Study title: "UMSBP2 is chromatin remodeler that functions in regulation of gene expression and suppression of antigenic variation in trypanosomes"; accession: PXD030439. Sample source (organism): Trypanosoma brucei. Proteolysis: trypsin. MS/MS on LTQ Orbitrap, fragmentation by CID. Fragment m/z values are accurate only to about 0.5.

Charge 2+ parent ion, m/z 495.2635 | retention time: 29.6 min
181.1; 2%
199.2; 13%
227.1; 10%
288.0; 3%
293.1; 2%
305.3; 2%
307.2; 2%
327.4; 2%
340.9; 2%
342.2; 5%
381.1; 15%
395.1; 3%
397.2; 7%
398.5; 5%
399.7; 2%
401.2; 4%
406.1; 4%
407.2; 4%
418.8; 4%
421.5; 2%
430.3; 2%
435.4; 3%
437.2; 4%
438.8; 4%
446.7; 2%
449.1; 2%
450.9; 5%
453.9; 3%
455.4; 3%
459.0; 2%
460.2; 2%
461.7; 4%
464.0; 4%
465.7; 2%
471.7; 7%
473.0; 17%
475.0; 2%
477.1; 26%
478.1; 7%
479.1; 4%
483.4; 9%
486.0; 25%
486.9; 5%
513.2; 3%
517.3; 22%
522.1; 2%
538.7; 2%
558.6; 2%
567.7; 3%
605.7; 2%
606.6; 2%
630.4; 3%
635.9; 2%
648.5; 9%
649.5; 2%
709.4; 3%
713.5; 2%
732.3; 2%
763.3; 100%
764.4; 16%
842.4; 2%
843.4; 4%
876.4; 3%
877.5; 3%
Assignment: LLDMPIC(cam)K [99%]
Mods: carbamidomethylation on C7
Molecular formula: C43H76N10O12S2
Calculated monoisotopic mass: 988.5086 Da
Mass error: +3.9 ppm
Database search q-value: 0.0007
Observed mass: 988.512 Da
Stretches of unproven order: P5-C7
Assignments:
181.1; 2% "n/a"
199.2; 13% "a2"
227.1; 10% "b2"
288.0; 3% "n/a"
293.1; 2% "n/a"
305.3; 2% "n/a"
307.2; 2% "n/a"
327.4; 2% "n/a"
340.9; 2% "n/a"
342.2; 5% "b3"
381.1; 15% "n/a"
395.1; 3% "n/a"
397.2; 7% "n/a"
398.5; 5% "n/a"
399.7; 2% "n/a"
401.2; 4% "n/a"
406.1; 4% "n/a"
407.2; 4% "n/a"
418.8; 4% "n/a"
421.5; 2% "n/a"
430.3; 2% "n/a"
435.4; 3% "n/a"
437.2; 4% "n/a"
438.8; 4% "n/a"
446.7; 2% "n/a"
449.1; 2% "n/a"
450.9; 5% "n/a"
453.9; 3% "n/a"
455.4; 3% "n/a"
459.0; 2% "n/a"
460.2; 2% "n/a"
461.7; 4% "n/a"
464.0; 4% "n/a"
465.7; 2% "n/a"
471.7; 7% "n/a"
473.0; 17% "n/a"
475.0; 2% "n/a"
477.1; 26% "n/a"
478.1; 7% "n/a"
479.1; 4% "n/a"
483.4; 9% "n/a"
486.0; 25% "n/a"
486.9; 5% "n/a"
513.2; 3% "n/a"
517.3; 22% "y4"
522.1; 2% "n/a"
538.7; 2% "n/a"
558.6; 2% "n/a"
567.7; 3% "n/a"
605.7; 2% "n/a"
606.6; 2% "n/a"
630.4; 3% "n/a"
635.9; 2% "n/a"
648.5; 9% "y5"
649.5; 2% "y5 iso1"
709.4; 3% "n/a"
713.5; 2% "n/a"
732.3; 2% "n/a"
763.3; 100% "y6"
764.4; 16% "y6 iso1"
842.4; 2% "n/a"
843.4; 4% "b7"
876.4; 3% "y7"
877.5; 3% "n/a"